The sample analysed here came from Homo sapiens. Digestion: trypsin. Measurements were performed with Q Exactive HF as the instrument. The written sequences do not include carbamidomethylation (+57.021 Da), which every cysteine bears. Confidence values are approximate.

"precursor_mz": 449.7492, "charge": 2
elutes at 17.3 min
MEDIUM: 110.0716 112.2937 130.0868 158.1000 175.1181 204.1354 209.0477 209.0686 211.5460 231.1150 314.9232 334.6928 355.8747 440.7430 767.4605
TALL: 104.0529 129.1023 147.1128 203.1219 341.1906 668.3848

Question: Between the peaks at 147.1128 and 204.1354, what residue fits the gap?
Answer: They sit 57.0226 apart, and that matches glycine (G) (residue mass 57.0215).

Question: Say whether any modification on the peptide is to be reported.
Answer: No, none.

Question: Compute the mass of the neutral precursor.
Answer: 897.484 Da, where the mass equals 2 times (m/z − 1.00728).

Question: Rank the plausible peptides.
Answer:
1) MVAKQHGK (0.99)

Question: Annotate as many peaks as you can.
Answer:
129.10: y_1-H2O
203.12: a_2
668.38: y_6
147.11: y_1
341.19: y_3
104.05: M immonium
110.07: H immonium
334.69: y_6^2+
231.12: b_2
767.46: y_7
204.14: y_2
130.09: y_1-NH3
440.74: parent-H2O^2+

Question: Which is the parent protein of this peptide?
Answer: Thioredoxin, mitochondrial (TXN2, Q99757), residues 103 to 110.

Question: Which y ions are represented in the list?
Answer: y1, y2, y3, y6 and y7.

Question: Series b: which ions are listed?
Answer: b2.